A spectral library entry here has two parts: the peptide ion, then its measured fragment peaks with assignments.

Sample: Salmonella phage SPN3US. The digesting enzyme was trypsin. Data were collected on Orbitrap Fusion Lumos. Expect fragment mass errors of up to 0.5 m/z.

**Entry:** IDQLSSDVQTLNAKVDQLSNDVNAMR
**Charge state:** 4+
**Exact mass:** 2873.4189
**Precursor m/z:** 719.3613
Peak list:
101.2 = 135
120.1 = 517
129.2 = 281
136.2 = 284
147.2 = 202
173.2 = 137
175.2 = 202 y1
183.2 = 357
185.2 = 143
187.2 = 204
199.3 = 241
201.2 = 450 a2
211.3 = 195
228.2 = 139
229.2 = 220 b2
233.2 = 999
244.2 = 272
261.2 = 712
329.3 = 162 a3
332.3 = 250
357.2 = 502 b3
377.3 = 135 y3
461.3 = 145
470.4 = 172 b4
491.3 = 434 y4
561.4 = 317
590.4 = 379 y5
591.3 = 156 y5 isotope
620.3 = 141
638.3 = 142
655.4 = 186
660.4 = 309
691.4 = 138
701.5 = 299
702.4 = 164
705.4 = 255 y6
706.4 = 146 y6 isotope
710.3 = 201
742.5 = 149
745.5 = 153 y13 2+
759.4 = 215 b7
773.5 = 320 y21 3+
789.6 = 148
819.4 = 379 y7
820.4 = 185 y7 isotope
821.4 = 158
838.0 = 297 y15 2+
864.6 = 156 b16 2+
871.5 = 167
894.7 = 154 y16 2+
906.4 = 481 y8
907.4 = 172 y8 isotope
913.7 = 192
914.6 = 205
920.6 = 213
928.7 = 204 b17 2+
944.8 = 158
945.5 = 202
973.7 = 353
977.6 = 561
978.5 = 169
1000.9 = 139
1106.6 = 281
1177.7 = 635
Probability: 0.99

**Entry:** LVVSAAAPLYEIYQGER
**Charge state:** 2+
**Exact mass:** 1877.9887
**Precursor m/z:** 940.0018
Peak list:
110.1 = 216
129.2 = 175
136.1 = 127 imm. Y
138.1 = 248
175.2 = 256 y1
185.2 = 552 a2
187.2 = 126
202.1 = 119
209.2 = 175
211.2 = 141
213.2 = 592 b2
214.2 = 123
219.2 = 442
230.2 = 203
237.2 = 208
240.2 = 140
258.2 = 153
262.2 = 199
272.2 = 178
276.1 = 532
277.2 = 158
283.2 = 137
284.3 = 129
301.2 = 215
312.3 = 139 b3
329.3 = 146
342.2 = 182
343.3 = 184
353.2 = 244
355.3 = 196
361.2 = 539 y3
362.2 = 149 y3 isotope
371.3 = 125 a4
381.3 = 117 b4-H2O
383.3 = 133
389.3 = 119
396.2 = 184
399.4 = 122 b4
400.3 = 218
414.3 = 225
424.3 = 173
426.3 = 116
440.5 = 123
441.3 = 160
442.2 = 287 a5
495.3 = 162
513.4 = 206 a6
541.4 = 145 b6
554.7 = 134
590.5 = 122
612.3 = 117 b7
652.4 = 173 y5
698.2 = 134
713.6 = 191
724.5 = 131
746.0 = 257
765.5 = 198 y6
894.5 = 164 y7
1057.5 = 121 y8
1267.7 = 999 y10
1268.7 = 146 y10 isotope
1338.7 = 242 y11
1362.7 = 130
1426.7 = 127
Probability: 0.99

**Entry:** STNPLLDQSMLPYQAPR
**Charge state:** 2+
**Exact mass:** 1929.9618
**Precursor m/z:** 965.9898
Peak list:
129.1 = 73
136.1 = 82 imm. Y
147.1 = 101
175.1 = 139 y1
183.2 = 163
199.3 = 83
211.3 = 222
212.3 = 79
214.2 = 79
215.2 = 76
229.2 = 71
258.2 = 87
272.2 = 219 y2
284.2 = 84
285.2 = 108 b3-H2O
288.2 = 69
297.3 = 71
303.2 = 79 b3
324.2 = 129
325.3 = 137 y3-H2O
342.2 = 146
343.2 = 249 y3
347.3 = 146
371.2 = 80
383.1 = 114 b4-NH3
389.1 = 87
400.2 = 170 b4
438.4 = 70
439.3 = 227
444.3 = 68
456.3 = 79
460.3 = 156
478.3 = 88
485.4 = 110 a5
496.3 = 87 b5-NH3
513.3 = 138 b5
539.4 = 68
553.3 = 73
567.4 = 100
591.3 = 70
609.4 = 69 b6-NH3
626.4 = 69 b6
634.4 = 77 y5
635.4 = 70
636.5 = 71
688.2 = 73
731.4 = 999 y6
732.5 = 184 y6 isotope
801.5 = 73
806.1 = 81 y14-H2O 2+
815.0 = 91 y14 2+
844.5 = 309 y7
845.5 = 69 y7 isotope
934.1 = 87
957.3 = 102 precursor-H2O 2+
975.5 = 227 y8
1062.5 = 289 y9
1063.7 = 71 y9 isotope
1190.6 = 163 y10
1191.6 = 66 y10 isotope
1202.5 = 77
1305.7 = 341 y11
1306.7 = 77 y11 isotope
1418.7 = 73 y12
Probability: 0.99

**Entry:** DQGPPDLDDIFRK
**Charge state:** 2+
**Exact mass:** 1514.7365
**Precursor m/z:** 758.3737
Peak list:
110.2 = 170
127.2 = 360
129.1 = 285
133.1 = 215
136.1 = 222
147.2 = 97 y1
155.1 = 259
175.2 = 111
185.2 = 96
211.2 = 99
217.2 = 96
223.3 = 108
226.3 = 160
227.1 = 254 b2-NH3
244.2 = 436 b2
251.2 = 91
266.2 = 123
269.2 = 90
272.2 = 129
301.2 = 234 b3
303.4 = 137 y2
310.2 = 143
339.2 = 97
367.3 = 204
376.4 = 198
381.4 = 109
390.3 = 321
391.0 = 204
432.9 = 110
441.2 = 92
447.1 = 148
450.4 = 121 y3
497.4 = 105
511.2 = 479 y8 2+
512.1 = 348
513.3 = 111
538.4 = 109
544.5 = 170
554.4 = 168
559.9 = 203 y9 2+
563.4 = 182 y4
568.0 = 243
599.4 = 126
608.4 = 999 y10 2+
609.2 = 140
614.5 = 102
636.8 = 213
642.3 = 195
643.3 = 130
678.5 = 338 y5
692.3 = 242
779.4 = 208
793.6 = 152 y6
893.5 = 107
906.6 = 305 y7
953.6 = 111 b9
1021.6 = 169 y8
1022.3 = 97
1024.6 = 176
1025.6 = 225
1118.6 = 746 y9
1119.7 = 108 y9 isotope
1215.8 = 161 y10
1272.7 = 186 y11
Probability: 0.99

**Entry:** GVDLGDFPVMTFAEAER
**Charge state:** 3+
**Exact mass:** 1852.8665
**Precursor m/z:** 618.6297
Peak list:
104.1 = 136 imm. M
120.1 = 577 imm. F
129.1 = 706 a2
136.2 = 81
143.2 = 75
157.1 = 334 b2
169.2 = 207
171.2 = 134
175.2 = 271 y1
183.1 = 94
185.2 = 84
197.2 = 212
199.1 = 113
201.2 = 388
215.2 = 116
221.2 = 125
225.2 = 118
227.3 = 102
229.1 = 152
233.2 = 94
244.2 = 74 a3
245.2 = 101
272.1 = 543 b3
286.2 = 143 y2-H2O
328.2 = 82
340.2 = 95
344.3 = 92
357.2 = 128 y3-H2O or a4
358.2 = 78
375.2 = 278 y3
385.2 = 102 b4
401.2 = 201 b8 2+
411.3 = 76
417.2 = 76
486.3 = 75 y4-H2O
487.2 = 76 y4-NH3
496.5 = 77
503.3 = 237
504.3 = 377 y4
505.2 = 137 y4 isotope
539.3 = 108 b6-H2O
548.3 = 104
557.2 = 98 b6
558.2 = 81
566.8 = 252 b11 2+ or y10-H2O 2+
574.4 = 78
575.4 = 999 y5
576.4 = 94 y5 isotope
600.4 = 168
601.3 = 173
609.6 = 85
649.3 = 92 y11 2+
686.3 = 119 b7-H2O
704.3 = 240 b7
722.4 = 548 y6
732.4 = 104
823.4 = 747 y7
900.4 = 115 b9
936.4 = 162
954.4 = 570 y8
955.3 = 90 y8 isotope
1053.5 = 143 y9
1132.5 = 104 b11
1150.5 = 304 y10
Probability: 0.99

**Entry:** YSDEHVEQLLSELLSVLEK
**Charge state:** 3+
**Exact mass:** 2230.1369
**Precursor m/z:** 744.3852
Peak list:
120.1 = 320
129.2 = 140
136.1 = 497 imm. Y
147.2 = 141 y1
187.1 = 285
189.0 = 126
197.2 = 130
199.1 = 170
201.1 = 146
215.2 = 148
217.1 = 172
227.2 = 123
229.2 = 116
243.2 = 146
276.1 = 149 y2
300.2 = 137
330.2 = 131
389.3 = 307 y3
401.2 = 129
411.3 = 126
429.3 = 129
430.3 = 122
439.2 = 184
440.9 = 132
480.5 = 138
488.3 = 228 y4
494.9 = 420 b8 2+
500.0 = 190
509.4 = 122 y9 2+
514.3 = 137
524.2 = 144
526.5 = 122
528.5 = 179
537.2 = 255
540.4 = 125
542.3 = 307 b9-H2O 2+
551.3 = 353 b9 2+
575.4 = 579 y5
585.2 = 140
594.9 = 122
598.5 = 121
603.2 = 166
611.5 = 143
613.3 = 127
631.3 = 262
632.2 = 125
645.3 = 121
646.4 = 137
651.3 = 147 b11 2+
688.4 = 701 y6
706.9 = 138 b12-H2O 2+
716.4 = 236
726.4 = 315
727.5 = 125
731.2 = 157 b6
801.5 = 421 y7
825.3 = 200
860.4 = 158 b7
930.5 = 302 y8
938.4 = 127
988.4 = 636 b8
1017.5 = 999 y9
1101.4 = 564 b9
1130.6 = 170 y10
Probability: 0.99